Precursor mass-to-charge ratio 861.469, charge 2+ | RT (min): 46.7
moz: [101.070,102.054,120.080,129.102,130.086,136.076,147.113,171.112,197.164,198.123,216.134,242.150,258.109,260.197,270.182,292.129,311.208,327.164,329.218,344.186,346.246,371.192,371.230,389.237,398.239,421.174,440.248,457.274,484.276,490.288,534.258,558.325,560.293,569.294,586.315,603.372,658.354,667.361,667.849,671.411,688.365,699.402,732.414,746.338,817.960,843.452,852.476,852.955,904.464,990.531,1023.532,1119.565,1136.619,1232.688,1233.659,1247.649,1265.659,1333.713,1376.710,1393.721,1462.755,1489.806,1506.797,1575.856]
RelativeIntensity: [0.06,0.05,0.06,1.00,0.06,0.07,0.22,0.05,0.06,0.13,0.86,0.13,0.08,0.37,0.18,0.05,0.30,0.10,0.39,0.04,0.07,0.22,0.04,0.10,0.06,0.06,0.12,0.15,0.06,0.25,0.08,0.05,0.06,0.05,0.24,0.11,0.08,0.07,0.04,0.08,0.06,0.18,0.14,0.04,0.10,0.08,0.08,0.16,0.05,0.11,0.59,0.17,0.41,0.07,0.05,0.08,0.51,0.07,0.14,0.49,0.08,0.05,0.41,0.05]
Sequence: SKLQEIYQELTELK, likely, 70% / SKLQEIYQELTQ(deam)LK, long shot, 20%
The fragments do not clearly separate these candidates.
Observed mass: 1720.923 Da
Assignments under the best match: {"imm. Q": 101.07, "imm. E": 102.05, "y1-18": 129.10, "y1-17": 130.09, "imm. Y": 136.08, "y1": 147.11, "b2-18": 198.12, "b2": 216.13, "LQ internal": 242.15, "QE internal": 258.11, "y2": 260.20, "YQ internal": 292.13, "b3-18": 311.21, "b3": 329.22, "LQE internal": 371.19, "y3-18": 371.23, "y3": 389.24, "YQE internal": 421.17, "b4-17": 440.25, "b4": 457.27, "LQEI internal": 484.28, "y4": 490.29, "QEIY internal": 534.26, "a5": 558.33, "b9^2": 560.29, "b5-17": 569.29, "b5": 586.32, "y5": 603.37, "b11-18^2": 658.35, "b11^2": 667.36, "a6": 671.41, "y11-18^2": 688.37, "b6": 699.40, "y6": 732.41, "y13^2": 817.96, "y7-17": 843.45, "precursor-18^2": 852.48, "precursor-17^2": 852.96, "b8": 990.53, "y8": 1023.53, "b9": 1119.57, "y9": 1136.62, "y10-18": 1247.65, "y10": 1265.66, "b11": 1333.71, "y11-17": 1376.71, "y11": 1393.72, "b12": 1462.76, "y12-17": 1489.81, "y12": 1506.80}

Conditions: In terms of species, the sample is from Homo sapiens. Peptides were generated by digestion with trypsin. Fragmentation used: HCD.